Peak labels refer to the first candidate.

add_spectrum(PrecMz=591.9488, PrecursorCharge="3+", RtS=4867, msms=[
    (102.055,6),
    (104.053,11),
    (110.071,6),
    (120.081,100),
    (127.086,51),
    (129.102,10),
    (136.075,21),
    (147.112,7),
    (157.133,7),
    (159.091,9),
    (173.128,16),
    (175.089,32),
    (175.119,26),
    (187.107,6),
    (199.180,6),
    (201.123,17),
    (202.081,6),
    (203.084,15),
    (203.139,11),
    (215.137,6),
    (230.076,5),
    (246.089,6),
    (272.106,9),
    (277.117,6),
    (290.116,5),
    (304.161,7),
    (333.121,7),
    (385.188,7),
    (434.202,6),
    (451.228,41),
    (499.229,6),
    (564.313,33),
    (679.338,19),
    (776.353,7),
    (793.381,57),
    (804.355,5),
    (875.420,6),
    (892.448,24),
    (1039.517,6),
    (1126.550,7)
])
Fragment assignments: y(1) at 175.119, y(2) at 304.161, y(3) at 451.228, y(4) at 564.313, y(5) at 679.338, y(6) at 793.381, y(7) at 892.448, y(8) at 1039.517, y(9) at 1126.550, b(2) at 203.084, b(3) at 290.116, y(3)-NH3 at 434.202, y(6)-NH3 at 776.353, y(7)-NH3 at 875.420, b(3)-H2O at 272.106, b(4)-H2O at 385.188, a(2) at 175.089, int SI-CO at 173.128, int SI at 201.123, int NS at 202.081, int ND at 230.076, int MN at 246.089, int FE at 277.117, int MNS at 333.121, Imm-E at 102.055, Imm-M at 104.053, Imm-F at 120.081
Shortlist:
  AMSIMNSFVNDLFER, probability 99%
Modifications: none
Bond coverage: 11 of 14
Neutral mass: 1772.825 Da

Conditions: Recorded for this sample: organism: Halichondria panicea; material: dissociated sponge cells. Proteins were proteolysed with trypsin. The mass spectrometer used was Q Exactive Plus, with HCD as the fragmentation method.